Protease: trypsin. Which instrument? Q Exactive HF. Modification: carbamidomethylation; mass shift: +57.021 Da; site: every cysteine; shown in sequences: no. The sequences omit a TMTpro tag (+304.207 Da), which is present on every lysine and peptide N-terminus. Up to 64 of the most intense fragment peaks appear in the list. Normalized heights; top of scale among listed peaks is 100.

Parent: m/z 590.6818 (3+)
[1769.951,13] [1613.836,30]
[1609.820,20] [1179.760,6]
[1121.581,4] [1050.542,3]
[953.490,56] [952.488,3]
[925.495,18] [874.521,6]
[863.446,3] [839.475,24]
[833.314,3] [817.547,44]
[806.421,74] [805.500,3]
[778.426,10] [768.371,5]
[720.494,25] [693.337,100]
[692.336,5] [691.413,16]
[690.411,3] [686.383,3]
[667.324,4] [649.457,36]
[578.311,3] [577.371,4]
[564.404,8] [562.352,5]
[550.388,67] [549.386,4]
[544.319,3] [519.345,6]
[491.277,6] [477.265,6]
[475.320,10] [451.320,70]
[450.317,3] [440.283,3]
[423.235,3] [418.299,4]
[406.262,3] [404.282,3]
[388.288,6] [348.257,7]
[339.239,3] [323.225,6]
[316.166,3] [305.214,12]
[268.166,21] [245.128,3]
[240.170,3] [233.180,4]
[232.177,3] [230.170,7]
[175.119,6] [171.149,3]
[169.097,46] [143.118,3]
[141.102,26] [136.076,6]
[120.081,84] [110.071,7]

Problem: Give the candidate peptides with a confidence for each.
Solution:
#1 N[Deamidated]ASDLFPAVVK | 98%

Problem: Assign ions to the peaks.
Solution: 120.081: immonium F, 141.102: int PA-CO, 169.097: int PA, 245.128: int FP, 268.166: int PAV, 305.214: cleaved tag, 316.166: int FPA, 451.320: y1, 491.277: b2, 550.388: y2, 578.311: b3, 649.457: y3, 693.337: b4, 720.494: y4, 778.426: a5, 806.421: b5, 817.547: y5, 925.495: a6, 953.490: b6, 1050.542: b7, 1121.581: b8

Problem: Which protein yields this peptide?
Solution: AP-3 complex subunit beta (Ap3b2, A0ABK0LE23), residues 113 to 123; number of other genes with the same peptide: 1.

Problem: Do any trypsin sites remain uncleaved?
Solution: None.

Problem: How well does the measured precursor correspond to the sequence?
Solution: With a calculated m/z of 590.6813, the error comes to +0.9 ppm.